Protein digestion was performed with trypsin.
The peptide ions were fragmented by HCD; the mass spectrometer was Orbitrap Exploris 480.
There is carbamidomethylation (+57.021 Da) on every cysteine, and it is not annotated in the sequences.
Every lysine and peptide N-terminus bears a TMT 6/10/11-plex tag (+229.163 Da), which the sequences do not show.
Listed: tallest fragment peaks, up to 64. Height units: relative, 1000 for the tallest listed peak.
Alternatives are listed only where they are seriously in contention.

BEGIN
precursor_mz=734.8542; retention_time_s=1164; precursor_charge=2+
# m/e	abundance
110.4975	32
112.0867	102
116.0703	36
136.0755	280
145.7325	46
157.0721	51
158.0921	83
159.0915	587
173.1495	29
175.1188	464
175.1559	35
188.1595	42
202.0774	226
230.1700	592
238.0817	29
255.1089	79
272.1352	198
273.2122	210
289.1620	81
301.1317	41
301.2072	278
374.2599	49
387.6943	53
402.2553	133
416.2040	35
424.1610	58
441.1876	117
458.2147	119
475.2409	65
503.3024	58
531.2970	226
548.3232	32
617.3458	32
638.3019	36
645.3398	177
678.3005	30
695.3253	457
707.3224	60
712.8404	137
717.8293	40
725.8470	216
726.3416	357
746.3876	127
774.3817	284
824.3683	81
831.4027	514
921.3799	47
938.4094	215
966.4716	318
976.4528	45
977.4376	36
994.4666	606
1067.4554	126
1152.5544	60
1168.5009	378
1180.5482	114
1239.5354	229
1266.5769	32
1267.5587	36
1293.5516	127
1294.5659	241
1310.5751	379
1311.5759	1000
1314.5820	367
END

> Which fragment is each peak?
175.1188: y1; 289.1620: y2; 475.2409: y3; 638.3019: y4; 695.3253: y5; 824.3683: y6; 938.4094: y7; 1067.4554: y8; 1168.5009: y9; 301.2072: b1; 402.2553: b2; 531.2970: b3; 645.3398: b4; 774.3817: b5; 831.4027: b6; 994.4666: b7; 1180.5482: b8; 158.0921: y1-NH3; 272.1352: y2-NH3; 458.2147: y3-NH3; 678.3005: y5-NH3; 921.3799: y7-NH3; 976.4528: b7-H2O; 977.4376: b7-NH3; 273.2122: a1; 374.2599: a2; 503.3024: a3; 617.3458: a4; 746.3876: a5; 966.4716: a7; 1152.5544: a8; 725.8470: parent-H2O++; 726.3416: parent-NH3++; 301.1317: internal WN; 112.0867: imm(R-NH3); 136.0755: imm(Y); 159.0915: imm(W); 230.1700: intact tag

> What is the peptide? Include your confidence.
ATENEGYWNR
Estimated confidence: 0.99